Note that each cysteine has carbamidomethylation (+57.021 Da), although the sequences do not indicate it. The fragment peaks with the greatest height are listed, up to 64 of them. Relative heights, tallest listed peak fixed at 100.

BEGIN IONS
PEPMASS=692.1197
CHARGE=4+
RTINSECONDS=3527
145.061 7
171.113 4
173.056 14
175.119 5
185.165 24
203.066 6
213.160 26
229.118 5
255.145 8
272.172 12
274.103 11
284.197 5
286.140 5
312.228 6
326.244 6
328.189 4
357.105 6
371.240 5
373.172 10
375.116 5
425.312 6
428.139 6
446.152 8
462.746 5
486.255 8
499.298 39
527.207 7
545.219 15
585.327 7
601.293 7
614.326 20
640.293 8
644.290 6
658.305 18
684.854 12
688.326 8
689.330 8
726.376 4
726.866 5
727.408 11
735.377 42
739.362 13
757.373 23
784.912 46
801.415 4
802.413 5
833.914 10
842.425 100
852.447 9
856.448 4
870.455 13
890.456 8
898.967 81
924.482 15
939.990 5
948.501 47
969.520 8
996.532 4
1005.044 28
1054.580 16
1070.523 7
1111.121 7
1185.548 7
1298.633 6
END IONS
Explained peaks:
842.425  y14++
898.967  b17++
948.501  y16++
784.912  y13++
735.377  y12++
499.298  y4
1005.044  y17++
213.160  VI internal
185.165  VI-CO internal
757.373  b8
614.326  y5
658.305  b7
1054.580  y18++
545.219  b6
173.056  b2
870.455  b9
739.362  b8-H2O
684.854  y11++
272.172  y2
274.103  SDA internal
727.408  y6
373.172  SDAV internal
833.914  y14-NH3++
852.447  b9-H2O
255.145  y2-NH3
640.293  b7-H2O
969.520  b10
446.152  b5
890.456  b17-NH3++
527.207  b6-H2O
1111.121  y19++
145.061  a2
312.228  VIV internal
326.244  IVI internal
203.066  DS internal
357.105  b4-H2O
425.312  VIVI internal
428.139  b5-H2O
939.990  y16-NH3++
286.140  DAV internal
229.118  LD internal
175.119  y1
284.197  AVI internal
375.116  b4
371.240  y3
726.866  y12-NH3++
726.376  y12-H2O++
328.189  VLD internal
996.532  y17-NH3++
171.113  AV internal
Matches:
- GDSDAVIVIVLDVTNRENQLDQVPR 99%
Calculated mass: 2764.4355 Da | Precursor error: +5.1 ppm | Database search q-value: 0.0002

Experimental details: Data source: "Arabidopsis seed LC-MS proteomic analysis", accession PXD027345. Sample origin: Arabidopsis thaliana. The study follows total protein levels in Arabidopsis seeds at five physiological stages of germination: dry seed and 6, 26, 48 and 72 hours after imbibition, each in three biological replicates. The proteome was compared with total and polysome-associated mRNA from the same extracts to test whether changes in polysome association precede changes in protein abundance. The protein sample was treated with trypsin for digestion. Setup: Q Exactive HF, HCD.